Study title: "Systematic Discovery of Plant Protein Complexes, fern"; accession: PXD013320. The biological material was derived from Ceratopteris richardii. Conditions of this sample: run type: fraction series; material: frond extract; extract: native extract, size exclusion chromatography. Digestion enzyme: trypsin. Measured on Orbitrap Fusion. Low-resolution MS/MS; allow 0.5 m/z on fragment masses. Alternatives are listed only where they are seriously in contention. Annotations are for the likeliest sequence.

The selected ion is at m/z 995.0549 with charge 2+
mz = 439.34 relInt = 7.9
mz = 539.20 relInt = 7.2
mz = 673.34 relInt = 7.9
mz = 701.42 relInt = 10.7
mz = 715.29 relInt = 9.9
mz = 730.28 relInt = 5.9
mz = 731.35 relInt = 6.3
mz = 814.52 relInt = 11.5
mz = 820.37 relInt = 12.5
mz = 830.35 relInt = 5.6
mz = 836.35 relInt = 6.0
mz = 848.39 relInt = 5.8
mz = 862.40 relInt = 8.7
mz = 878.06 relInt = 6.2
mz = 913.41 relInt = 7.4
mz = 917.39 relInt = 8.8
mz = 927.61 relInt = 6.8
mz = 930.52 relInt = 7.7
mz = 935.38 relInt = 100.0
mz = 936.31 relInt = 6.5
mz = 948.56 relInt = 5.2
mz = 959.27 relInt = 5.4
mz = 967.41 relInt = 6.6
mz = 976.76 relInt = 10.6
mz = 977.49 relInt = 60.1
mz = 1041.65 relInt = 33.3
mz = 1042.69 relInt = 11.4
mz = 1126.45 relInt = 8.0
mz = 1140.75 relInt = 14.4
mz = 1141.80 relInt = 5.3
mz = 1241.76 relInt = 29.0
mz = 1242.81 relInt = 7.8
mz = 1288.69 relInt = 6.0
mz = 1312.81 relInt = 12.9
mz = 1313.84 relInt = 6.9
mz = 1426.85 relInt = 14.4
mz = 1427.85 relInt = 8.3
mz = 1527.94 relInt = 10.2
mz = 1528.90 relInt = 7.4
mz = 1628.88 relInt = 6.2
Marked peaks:
y6 701.42
b7-H2O 730.28
b7-NH3 731.35
y7 814.52
y8 927.61
b9 948.56
y9 1041.65
y9+i 1042.69
y10 1140.75
y10+i 1141.80
y11 1241.76
y11+i 1242.81
b12 1288.69
y12 1312.81
y12+i 1313.84
y13 1426.85
y13+i 1427.85
y14 1527.94
y14+i 1528.90
b15 1628.88
Best candidate: EANFTNATVNLLNLLITK (0.99)
Modified residues: none | Precursor error: +0.5 ppm | Bond coverage: 10 of 17 | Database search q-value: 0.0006 | Species: Ceratopteris richardii | Measured neutral mass: 1988.095 Da